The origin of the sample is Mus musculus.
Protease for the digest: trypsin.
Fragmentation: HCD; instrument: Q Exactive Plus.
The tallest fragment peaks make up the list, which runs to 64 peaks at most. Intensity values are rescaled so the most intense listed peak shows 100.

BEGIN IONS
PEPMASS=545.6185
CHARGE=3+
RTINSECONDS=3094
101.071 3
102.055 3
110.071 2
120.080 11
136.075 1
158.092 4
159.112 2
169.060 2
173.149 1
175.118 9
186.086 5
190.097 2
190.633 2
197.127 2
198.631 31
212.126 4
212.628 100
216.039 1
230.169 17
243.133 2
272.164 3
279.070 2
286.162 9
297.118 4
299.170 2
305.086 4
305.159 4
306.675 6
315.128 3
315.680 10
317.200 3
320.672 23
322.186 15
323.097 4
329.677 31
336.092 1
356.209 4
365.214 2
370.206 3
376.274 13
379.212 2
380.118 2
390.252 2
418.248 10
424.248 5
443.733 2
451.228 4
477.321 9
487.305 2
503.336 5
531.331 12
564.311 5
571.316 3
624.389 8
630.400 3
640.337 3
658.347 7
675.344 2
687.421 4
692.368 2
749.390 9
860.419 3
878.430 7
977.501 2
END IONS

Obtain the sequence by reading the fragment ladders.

The precursor has m/z 545.6185 and charge 3+, which gives a neutral mass of 1633.834 Da.

y-ion series, C-terminus onward, starting at 19.018 (water plus a proton):
y1 175.118: +156.100 = R
y2 322.186: +147.068 = F
y3 451.228: +129.042 = E
y4 564.311: +113.083 = L/I
y5 692.368: +128.057 = Q
y6 749.390: +57.022 = G
y7 878.430: +129.040 = E
y8 977.501: +99.071 = V
Last y ion to MH+: 657.34 = an unresolved gap

Start at 1.007 (a proton) and follow the b series from the N-terminus:
b1 424.248: +423.241 = H(+57.02) with the terminal +229.16
b2 571.316: +147.068 = F
b3 658.347: +87.031 = S

Result: [TMT6plex]-H[Carbamidomethyl]FSVEGQLEFR, 1633.842 Da (calculated). Telling L from I takes more than these masses.

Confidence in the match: 90%
Peak annotations: 101.071: immonium Q, 102.055: immonium E, 110.071: immonium H, 120.080: immonium F, 158.092: y1-NH3, 175.118: y1, 186.086: internal GQ, 212.628: b1^2, 230.169: tag ion, 243.133: internal LE, 286.162: b2^2, 297.118: internal EGQ-H2O, 299.170: internal GQL, 305.159: y2-NH3, 315.128: internal EGQ, 320.672: b3-H2O^2, 322.186: y2, 329.677: b3^2, 370.206: b4-H2O^2, 379.212: b4^2, 424.248: b1, 443.733: b5^2, 451.228: y3, 564.311: y4, 571.316: b2, 640.337: b3-H2O, 658.347: b3, 675.344: y5-NH3, 692.368: y5, 749.390: y6, 860.419: y7-H2O, 878.430: y7, 977.501: y8